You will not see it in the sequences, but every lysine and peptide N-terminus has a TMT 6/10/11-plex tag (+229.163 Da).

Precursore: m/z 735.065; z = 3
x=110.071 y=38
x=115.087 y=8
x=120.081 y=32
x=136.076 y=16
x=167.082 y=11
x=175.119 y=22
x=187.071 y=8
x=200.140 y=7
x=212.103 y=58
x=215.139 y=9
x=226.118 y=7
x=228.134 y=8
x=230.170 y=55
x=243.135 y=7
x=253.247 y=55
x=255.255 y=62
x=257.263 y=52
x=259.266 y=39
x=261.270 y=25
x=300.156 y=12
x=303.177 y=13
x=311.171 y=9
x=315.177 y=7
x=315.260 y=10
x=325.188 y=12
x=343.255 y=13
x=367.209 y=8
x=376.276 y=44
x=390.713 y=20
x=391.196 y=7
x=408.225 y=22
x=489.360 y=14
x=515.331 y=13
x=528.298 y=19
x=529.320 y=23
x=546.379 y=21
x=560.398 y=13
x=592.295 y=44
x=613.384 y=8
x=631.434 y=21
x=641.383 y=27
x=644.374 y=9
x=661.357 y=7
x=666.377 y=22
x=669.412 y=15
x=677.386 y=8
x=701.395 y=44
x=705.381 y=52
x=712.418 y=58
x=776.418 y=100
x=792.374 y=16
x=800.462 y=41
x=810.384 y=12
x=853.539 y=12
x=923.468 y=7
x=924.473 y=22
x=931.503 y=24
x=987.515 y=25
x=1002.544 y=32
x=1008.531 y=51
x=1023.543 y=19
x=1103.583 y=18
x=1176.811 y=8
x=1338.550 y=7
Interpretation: M(ox)NTIAPNLTAMVGELVGAR (very strong)
Formula: C91[13C]4H164N25[15N]O29S2
Share of listed intensity explained: 42%
Bond coverage: 13 of 18
Neutral mass: 2202.173 Da
Order not shown by the fragments: M1-T3, P6-N7, L15-V16, G17-A18
Marked peaks: y1 (175.119), int. VGA (228.134), cleaved tag (230.170), int. GEL (300.156), y3 (303.177), int. PNL (325.188), y5 (515.331), b3-CH4SO (528.298), b3 (592.295), b4-CH4SO (641.383), y6 (644.374), a4 (677.386), y7 (701.395), b4 (705.381), b5-CH4SO (712.418), b5 (776.418), y8 (800.462), y9 (931.503), b7 (987.515), y10 (1002.544), y11 (1103.583)

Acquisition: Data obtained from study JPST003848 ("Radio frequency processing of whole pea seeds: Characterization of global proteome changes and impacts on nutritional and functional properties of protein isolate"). Species sampled: Lathyrus oleraceus subsp. oleraceus. Conditions of this sample: material: seed protein isolate. The digest was prepared with trypsin. Note that the instrument was Q Exactive.